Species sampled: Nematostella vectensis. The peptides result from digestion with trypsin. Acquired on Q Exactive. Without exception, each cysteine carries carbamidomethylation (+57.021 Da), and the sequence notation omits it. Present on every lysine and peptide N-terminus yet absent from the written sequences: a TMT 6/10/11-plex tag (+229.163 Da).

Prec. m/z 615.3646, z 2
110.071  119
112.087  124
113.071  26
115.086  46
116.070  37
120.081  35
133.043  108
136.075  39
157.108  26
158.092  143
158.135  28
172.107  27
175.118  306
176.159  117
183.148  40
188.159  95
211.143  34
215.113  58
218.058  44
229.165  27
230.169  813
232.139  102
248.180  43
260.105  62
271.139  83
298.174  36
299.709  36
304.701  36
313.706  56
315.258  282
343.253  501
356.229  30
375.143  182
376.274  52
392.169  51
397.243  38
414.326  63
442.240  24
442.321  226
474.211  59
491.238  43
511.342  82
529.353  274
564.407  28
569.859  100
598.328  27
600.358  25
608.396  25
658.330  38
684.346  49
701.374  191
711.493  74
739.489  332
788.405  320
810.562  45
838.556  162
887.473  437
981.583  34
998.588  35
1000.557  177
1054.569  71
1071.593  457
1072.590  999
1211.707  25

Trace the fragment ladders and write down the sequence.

Precursor: m/z 615.3646; charge: 2+; neutral mass: 1228.715 Da.

For the y series, read from the C-terminus and start from water plus a proton (19.018):
y1 175.118: +156.100 = R
y2 232.139: +57.021 = G
y3 392.169: +160.030 = C(+57.02)
y4 491.238: +99.069 = V
y6 701.374: +210.136 = a gap consistent with L/I + P
y7 788.405: +87.031 = S
y8 887.473: +99.068 = V
Subtracting the last y ion from MH+: 342.25 = L/I with the terminal +229.16

b ladder as read from the N-terminus, with a proton (1.007) as the base:
b1 343.253: +342.246 = L/I with the terminal +229.16
b2 442.321: +99.068 = V
b3 529.353: +87.032 = S
b5 739.489: +210.136 = a gap consistent with L/I + P
b6 838.556: +99.067 = V
b7 998.588: +160.032 = C(+57.02)
MH+ minus water minus the last b ion: 213.12 = a gap consistent with G + R, or N + V

From these steps alone: LVS<gap 210.136>VCGR. L = Leu or Ile.

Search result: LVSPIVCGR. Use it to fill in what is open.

The gap of 210.136 is PI, calculated 210.137.
Total: 1228.716 Da calculated, 1228.715 Da from the precursor.

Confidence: 0.99
Annotation:
ion	m/z
immonium R-NH3	112.087
immonium C(cam)	133.043
y1-H2O	157.108
y1-NH3	158.092
y1	175.118
int(PI-CO)	183.148
int(PI)	211.143
y2-NH3	215.113
int(CG)	218.058
intact tag	230.169
y2	232.139
int(VC)	260.105
int(SPI)	298.174
a1	315.258
b1	343.253
y3-NH3	375.143
y3	392.169
int(VSPI)	397.243
a2	414.326
b2	442.321
y4-NH3	474.211
y4	491.238
b3-H2O	511.342
b3	529.353
b4-H2O	608.396
y6-NH3	684.346
y6	701.374
a5	711.493
b5	739.489
y7	788.405
a6	810.562
b6	838.556
y8	887.473
b7	998.588